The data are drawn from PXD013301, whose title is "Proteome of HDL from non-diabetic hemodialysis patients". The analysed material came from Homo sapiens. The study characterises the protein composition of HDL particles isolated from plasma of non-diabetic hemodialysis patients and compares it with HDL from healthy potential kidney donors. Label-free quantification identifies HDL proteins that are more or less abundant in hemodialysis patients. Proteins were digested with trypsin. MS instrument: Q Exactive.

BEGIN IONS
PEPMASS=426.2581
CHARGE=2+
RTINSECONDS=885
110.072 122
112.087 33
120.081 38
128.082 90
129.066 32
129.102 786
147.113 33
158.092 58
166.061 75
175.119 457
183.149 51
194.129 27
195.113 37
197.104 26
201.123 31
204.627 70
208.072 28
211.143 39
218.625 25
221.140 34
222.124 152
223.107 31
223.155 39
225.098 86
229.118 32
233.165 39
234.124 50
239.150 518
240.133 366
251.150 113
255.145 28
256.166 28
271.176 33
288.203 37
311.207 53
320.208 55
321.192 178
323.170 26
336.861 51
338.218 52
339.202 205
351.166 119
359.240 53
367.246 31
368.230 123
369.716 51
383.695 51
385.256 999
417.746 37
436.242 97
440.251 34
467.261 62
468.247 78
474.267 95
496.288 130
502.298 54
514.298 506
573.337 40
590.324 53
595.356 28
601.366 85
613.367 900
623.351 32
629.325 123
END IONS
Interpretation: no reliable match
Observed mass: 850.502 Da